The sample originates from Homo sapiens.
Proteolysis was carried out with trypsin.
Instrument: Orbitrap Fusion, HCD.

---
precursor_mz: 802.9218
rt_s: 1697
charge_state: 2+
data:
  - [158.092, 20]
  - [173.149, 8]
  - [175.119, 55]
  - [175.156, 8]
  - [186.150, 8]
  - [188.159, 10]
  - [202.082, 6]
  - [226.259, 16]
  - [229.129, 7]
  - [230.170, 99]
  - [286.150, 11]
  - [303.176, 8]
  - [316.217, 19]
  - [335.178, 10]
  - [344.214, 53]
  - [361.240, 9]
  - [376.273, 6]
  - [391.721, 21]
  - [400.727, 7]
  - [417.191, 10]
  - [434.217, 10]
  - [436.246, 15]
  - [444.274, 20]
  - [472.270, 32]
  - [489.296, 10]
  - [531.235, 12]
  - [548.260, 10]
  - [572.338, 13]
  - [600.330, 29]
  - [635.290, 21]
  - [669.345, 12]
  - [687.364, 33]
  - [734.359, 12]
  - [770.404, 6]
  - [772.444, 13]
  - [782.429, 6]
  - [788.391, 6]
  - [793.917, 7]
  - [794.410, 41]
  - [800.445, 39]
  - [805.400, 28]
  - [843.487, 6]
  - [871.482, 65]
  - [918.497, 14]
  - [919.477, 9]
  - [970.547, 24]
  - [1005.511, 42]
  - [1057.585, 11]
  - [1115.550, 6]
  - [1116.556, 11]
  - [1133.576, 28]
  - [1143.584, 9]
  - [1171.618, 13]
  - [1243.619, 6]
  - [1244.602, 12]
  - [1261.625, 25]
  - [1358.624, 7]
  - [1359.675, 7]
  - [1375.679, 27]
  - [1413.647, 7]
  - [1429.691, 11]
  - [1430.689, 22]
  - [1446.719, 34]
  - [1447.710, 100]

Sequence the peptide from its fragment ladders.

Given a precursor m/z of 802.9218 and a charge of 2+, the neutral mass equals 1603.829 Da.

Reading from the C-terminal end, the y series starts at water plus a proton (19.018):
y1 175.119: +156.101 = R
y 303.176: +128.057 = a gap (could be Q, or A + G, in either order)
y 434.217: +131.041 = M
y 548.260: +114.043 = N
y 635.290: +87.030 = S
y 734.359: +99.069 = V
y 805.400: +71.041 = A
y 918.497: +113.097 = L/I
y 1005.511: +87.014 = S
y 1133.576: +128.065 = Q
y 1261.625: +128.049 = Q
From the final y ion to the whole peptide (MH+): 343.21 = N with the terminal +229.16

We read the b series from the N-terminus, starting from a proton (1.007):
b1 344.214: +343.207 = N with the terminal +229.16
b2 472.270: +128.056 = Q
b3 600.330: +128.060 = Q
b4 687.364: +87.034 = S
b5 800.445: +113.081 = L/I
b6 871.482: +71.037 = A
b7 970.547: +99.065 = V
b8 1057.585: +87.038 = S
b9 1171.618: +114.033 = N
b11 1359.675: +188.057 = a gap (could be G + M, in either order)
End of the b ladder to MH+ - H2O: 227.15 = a gap (could be A + R, in either order)

Between the cleavages of b 1359.675 and y 303.176, by the precursor mass: 57.01 = G
Between the cleavages of b 1359.675 and y 175.119, by the precursor mass: 71.05 = A

The assignment is (tmt)-NQQSLAVSNMGAR, and calculation gives its mass as 1603.830 Da. Note that the steps do not separate L from I.

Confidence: 0.99
Ion assignments: y1-NH3+ = 158.092; y1+ = 175.119; int(SN) = 202.082; y2-NH3+ = 229.129; cleaved tag = 230.170; y3-NH3+ = 286.150; y3+ = 303.176; a1+ = 316.217; b1+ = 344.214; y4-NH3+ = 417.191; y4+ = 434.217; a2+ = 444.274; b2+ = 472.270; y5-NH3+ = 531.235; y5+ = 548.260; a3+ = 572.338; b3+ = 600.330; y6+ = 635.290; b4-H2O+ = 669.345; b4+ = 687.364; y7+ = 734.359; a5+ = 772.444; b5-H2O+ = 782.429; p-H2O++ = 793.917; p-NH3++ = 794.410; b5+ = 800.445; y8+ = 805.400; a6+ = 843.487; b6+ = 871.482; y9+ = 918.497; b7+ = 970.547; y10+ = 1005.511; b8+ = 1057.585; y11-H2O+ = 1115.550; y11-NH3+ = 1116.556; y11+ = 1133.576; b9+ = 1171.618; y12-H2O+ = 1243.619; y12-NH3+ = 1244.602; y12+ = 1261.625; b11+ = 1359.675